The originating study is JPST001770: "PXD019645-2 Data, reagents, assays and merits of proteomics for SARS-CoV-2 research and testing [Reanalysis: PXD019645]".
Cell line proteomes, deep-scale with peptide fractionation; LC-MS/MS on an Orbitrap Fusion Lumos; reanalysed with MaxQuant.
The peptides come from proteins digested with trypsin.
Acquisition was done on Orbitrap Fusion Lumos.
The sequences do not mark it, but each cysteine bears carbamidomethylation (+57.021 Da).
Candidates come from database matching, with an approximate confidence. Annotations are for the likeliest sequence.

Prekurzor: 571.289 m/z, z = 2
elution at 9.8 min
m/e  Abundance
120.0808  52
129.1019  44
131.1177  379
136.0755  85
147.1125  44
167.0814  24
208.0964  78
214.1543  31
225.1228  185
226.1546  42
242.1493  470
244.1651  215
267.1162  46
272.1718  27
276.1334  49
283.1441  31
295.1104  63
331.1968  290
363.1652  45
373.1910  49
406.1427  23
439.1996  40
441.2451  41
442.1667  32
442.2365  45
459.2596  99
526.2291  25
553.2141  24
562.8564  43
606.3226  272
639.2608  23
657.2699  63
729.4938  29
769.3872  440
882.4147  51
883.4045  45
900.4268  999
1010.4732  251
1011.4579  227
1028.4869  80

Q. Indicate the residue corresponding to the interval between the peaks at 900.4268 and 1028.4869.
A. gap=128.0601; residue=glutamine (Q); residue mass=128.0586

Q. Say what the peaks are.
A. 120.08 (immonium F), 129.10 (y1-H2O), 136.08 (immonium Y), 147.11 (y1), 214.15 (a2), 225.12 (b2-NH3), 226.15 (y2-H2O), 242.15 (b2), 244.17 (y2), 267.12 (internal MY-CO), 276.13 (internal FQ), 295.11 (internal MY), 331.20 (y3), 363.17 (internal FQS), 373.19 (b3), 439.20 (internal YFQ), 441.25 (y4-H2O), 459.26 (y4), 526.23 (internal YFQS), 606.32 (y5), 769.39 (y6), 882.41 (y7-H2O), 883.40 (y7-NH3), 900.43 (y7), 1010.47 (y8-H2O), 1011.46 (y8-NH3), 1028.49 (y8)

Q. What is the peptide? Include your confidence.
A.
1. LQMYFQSPK	very strong, 99%

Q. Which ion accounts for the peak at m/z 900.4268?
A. That's y7 at m/z 900.4268, in other words the last 7 residues (MYFQSPK), charge 1+.